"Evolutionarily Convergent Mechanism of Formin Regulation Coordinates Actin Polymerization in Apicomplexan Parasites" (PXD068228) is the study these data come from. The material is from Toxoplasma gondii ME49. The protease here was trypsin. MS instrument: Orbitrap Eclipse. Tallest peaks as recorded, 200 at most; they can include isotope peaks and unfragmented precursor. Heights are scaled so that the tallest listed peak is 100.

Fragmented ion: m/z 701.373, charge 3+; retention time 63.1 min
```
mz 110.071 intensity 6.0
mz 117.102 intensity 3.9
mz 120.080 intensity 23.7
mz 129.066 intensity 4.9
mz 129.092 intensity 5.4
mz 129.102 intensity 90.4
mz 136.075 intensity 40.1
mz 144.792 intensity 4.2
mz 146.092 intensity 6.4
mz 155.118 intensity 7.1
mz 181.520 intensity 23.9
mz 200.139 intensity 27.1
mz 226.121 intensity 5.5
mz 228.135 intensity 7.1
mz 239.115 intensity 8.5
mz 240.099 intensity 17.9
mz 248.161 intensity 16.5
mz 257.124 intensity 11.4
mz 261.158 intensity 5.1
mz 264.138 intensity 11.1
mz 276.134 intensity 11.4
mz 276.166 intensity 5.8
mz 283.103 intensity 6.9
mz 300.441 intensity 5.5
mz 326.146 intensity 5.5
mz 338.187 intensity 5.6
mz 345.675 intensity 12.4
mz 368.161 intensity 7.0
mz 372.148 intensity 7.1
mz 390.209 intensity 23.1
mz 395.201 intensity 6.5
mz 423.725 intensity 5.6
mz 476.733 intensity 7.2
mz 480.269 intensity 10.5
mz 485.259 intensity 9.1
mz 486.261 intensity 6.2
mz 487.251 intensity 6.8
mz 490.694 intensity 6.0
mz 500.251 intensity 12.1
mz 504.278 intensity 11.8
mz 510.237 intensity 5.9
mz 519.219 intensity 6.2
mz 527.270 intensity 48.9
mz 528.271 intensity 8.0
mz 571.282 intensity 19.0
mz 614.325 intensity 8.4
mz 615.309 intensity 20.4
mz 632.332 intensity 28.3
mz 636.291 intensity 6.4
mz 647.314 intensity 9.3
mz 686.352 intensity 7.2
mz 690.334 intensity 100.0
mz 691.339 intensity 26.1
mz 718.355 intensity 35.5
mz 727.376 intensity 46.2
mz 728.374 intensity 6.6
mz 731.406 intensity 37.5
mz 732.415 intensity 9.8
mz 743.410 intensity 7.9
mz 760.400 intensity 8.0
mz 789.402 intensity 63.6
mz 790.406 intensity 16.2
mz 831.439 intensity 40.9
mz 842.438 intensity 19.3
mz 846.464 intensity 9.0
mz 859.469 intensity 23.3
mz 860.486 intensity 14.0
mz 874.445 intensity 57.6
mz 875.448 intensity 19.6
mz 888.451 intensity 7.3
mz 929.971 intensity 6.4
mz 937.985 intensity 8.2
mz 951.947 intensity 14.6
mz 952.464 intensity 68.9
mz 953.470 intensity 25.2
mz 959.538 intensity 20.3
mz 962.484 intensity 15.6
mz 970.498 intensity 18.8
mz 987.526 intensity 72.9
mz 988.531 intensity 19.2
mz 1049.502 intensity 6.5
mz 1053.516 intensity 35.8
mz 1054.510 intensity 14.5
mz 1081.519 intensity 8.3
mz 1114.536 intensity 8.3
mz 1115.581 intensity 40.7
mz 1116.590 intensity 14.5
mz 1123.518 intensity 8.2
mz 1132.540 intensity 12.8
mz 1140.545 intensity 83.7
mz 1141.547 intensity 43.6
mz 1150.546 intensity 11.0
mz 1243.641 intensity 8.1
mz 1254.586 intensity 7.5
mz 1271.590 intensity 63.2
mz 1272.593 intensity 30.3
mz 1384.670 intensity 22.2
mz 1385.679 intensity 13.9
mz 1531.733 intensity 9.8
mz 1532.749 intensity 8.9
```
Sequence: VQDRLDFLQQQVQQQTK, 0.99
Chemical formula: C90H148N28O30
Share of listed intensity explained: 35%
Cleavages seen: 10 of 16
From protein: Transmembrane protein (TGME49_311230, A0A125YPQ0)
Position in protein: 3489-3505
Neutral mass: 2101.097 Da
Peak assignments: 248.161 = y2, 504.278 = y4, 632.332 = y5, 731.406 = y6, 859.469 = y7, 937.985 = y15^2, 228.135 = b2, 727.376 = b6, 874.445 = b7, 987.526 = b8, 1115.581 = b9, 1243.641 = b10, 686.352 = b11^2, 129.102 = y1-H2O, 487.251 = y4-NH3, 614.325 = y5-H2O, 615.309 = y5-NH3, 842.438 = y7-NH3, 970.498 = b8-NH3, 485.259 = b8-H2O^2, 200.139 = a2, 959.538 = a8, 120.080 = F immonium, 728.374 = b6 13C, 732.415 = y6 13C, 875.448 = b7 13C, 988.531 = b8 13C, 1116.590 = b9 13C
Further peaks fit a co-eluting peptide: AKGDAGAFLMSTYVYHNTR, 3+, precursor 701.34. Ions: 276.166 = y2, 390.209 = y3, 500.251 = b6, 527.270 = y4, 571.282 = b7, 690.334 = y5, 718.355 = b8, 789.402 = y6, 831.439 = b9, 952.464 = y7, 1049.502 = b11, 1053.516 = y8, 1140.545 = y9, 1271.590 = y10, 1384.670 = y11, 1531.733 = y12